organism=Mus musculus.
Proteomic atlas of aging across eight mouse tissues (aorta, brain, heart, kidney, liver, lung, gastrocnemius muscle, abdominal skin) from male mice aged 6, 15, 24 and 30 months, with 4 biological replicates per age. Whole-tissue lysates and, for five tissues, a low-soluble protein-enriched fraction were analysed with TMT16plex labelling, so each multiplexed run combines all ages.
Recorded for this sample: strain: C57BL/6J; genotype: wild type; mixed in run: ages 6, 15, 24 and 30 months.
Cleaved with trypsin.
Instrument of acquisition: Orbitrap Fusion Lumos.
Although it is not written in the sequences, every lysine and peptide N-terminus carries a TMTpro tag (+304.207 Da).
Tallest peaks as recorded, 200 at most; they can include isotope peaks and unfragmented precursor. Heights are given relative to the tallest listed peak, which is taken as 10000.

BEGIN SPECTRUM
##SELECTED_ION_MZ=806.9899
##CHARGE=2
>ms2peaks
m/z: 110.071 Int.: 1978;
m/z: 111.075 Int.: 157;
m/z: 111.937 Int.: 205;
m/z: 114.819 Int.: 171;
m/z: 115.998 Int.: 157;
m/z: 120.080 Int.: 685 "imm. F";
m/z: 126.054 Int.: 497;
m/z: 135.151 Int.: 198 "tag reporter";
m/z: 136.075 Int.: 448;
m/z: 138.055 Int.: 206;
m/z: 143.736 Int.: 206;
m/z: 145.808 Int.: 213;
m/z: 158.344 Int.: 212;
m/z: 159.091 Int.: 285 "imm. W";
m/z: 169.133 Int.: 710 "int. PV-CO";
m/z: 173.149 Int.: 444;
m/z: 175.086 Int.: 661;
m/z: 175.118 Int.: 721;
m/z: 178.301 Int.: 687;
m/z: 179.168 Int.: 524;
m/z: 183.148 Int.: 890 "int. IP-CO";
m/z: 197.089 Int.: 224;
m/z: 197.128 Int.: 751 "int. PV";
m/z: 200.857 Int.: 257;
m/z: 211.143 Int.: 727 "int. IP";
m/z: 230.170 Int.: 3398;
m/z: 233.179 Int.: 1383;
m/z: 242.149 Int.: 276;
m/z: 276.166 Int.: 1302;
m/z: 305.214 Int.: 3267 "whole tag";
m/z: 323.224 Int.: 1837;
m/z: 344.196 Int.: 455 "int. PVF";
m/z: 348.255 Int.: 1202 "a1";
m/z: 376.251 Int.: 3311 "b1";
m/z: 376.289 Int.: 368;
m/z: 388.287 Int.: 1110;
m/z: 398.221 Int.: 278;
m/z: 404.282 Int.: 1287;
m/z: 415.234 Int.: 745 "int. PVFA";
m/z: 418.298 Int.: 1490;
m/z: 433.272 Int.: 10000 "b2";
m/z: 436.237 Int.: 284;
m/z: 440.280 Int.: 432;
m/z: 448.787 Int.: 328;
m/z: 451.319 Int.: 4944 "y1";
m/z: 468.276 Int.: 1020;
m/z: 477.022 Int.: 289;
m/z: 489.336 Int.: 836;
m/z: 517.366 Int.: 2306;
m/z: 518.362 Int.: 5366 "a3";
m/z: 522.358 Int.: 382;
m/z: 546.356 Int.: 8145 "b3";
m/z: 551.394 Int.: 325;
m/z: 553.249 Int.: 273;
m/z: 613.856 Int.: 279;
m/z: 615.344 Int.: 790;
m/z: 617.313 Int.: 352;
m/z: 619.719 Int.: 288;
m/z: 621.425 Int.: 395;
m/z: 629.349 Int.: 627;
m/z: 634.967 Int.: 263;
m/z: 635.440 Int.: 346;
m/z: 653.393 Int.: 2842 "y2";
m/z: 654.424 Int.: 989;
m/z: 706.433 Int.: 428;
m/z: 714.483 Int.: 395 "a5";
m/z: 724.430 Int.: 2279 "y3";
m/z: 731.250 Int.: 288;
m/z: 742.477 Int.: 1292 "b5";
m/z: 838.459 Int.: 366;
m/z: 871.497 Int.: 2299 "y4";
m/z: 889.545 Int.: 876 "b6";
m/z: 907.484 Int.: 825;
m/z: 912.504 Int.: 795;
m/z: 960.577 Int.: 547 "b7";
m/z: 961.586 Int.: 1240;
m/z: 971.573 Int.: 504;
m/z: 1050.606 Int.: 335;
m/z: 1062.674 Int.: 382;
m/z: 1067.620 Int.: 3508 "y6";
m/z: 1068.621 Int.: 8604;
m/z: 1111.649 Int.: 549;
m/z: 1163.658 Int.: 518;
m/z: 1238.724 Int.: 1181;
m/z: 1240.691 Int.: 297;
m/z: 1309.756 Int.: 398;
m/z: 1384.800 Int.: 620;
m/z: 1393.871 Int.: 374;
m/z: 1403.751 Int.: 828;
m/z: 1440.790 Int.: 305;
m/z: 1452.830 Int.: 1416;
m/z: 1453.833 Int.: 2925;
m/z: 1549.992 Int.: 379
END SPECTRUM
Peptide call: AGIPVFAW[Oxidation]K, probability 90%
Elemental formula: C66[13C]14H123N13[15N]4O17
Calculated mass: 1611.9634 Da
Explained intensity: 50%
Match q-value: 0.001
Measured neutral mass: 1611.965 Da